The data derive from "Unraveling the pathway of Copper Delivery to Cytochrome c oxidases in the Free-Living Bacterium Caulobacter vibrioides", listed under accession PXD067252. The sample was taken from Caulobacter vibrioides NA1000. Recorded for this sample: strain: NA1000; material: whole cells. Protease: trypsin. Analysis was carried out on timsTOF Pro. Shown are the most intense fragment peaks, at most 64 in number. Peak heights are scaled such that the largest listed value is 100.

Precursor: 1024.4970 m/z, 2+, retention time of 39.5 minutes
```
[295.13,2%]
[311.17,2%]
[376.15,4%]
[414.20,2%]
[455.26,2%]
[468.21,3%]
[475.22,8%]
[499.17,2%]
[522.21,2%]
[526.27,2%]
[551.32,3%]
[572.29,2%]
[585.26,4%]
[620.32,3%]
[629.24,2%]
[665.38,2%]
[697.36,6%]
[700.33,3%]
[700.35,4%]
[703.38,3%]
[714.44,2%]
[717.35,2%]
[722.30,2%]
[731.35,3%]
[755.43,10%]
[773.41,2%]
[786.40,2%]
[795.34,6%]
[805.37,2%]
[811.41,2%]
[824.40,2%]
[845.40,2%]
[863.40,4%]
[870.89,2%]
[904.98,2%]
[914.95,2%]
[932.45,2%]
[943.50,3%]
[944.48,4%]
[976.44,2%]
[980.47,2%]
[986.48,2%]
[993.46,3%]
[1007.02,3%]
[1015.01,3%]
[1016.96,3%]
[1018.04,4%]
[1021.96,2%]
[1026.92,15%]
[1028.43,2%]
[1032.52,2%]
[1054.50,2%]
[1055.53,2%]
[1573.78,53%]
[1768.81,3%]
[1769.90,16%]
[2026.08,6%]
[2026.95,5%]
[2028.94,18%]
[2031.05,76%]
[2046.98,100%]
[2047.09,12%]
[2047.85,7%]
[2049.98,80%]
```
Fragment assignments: b3 = 376.15, b4 = 475.22, b7 = 700.33, y7 = 755.43, b8-H2O = 845.40, b8 = 863.40, y15 = 1573.78, y17 = 1769.90
Best candidate: YDPVPGAYNGC(cam)VPLAEIGR
Posterior probability: 90%
Mods: carbamidomethylation on C11 | Intensity explained: 18% | Backbone bonds with an ion: 6 of 18 | Measured neutral mass: 2046.979 Da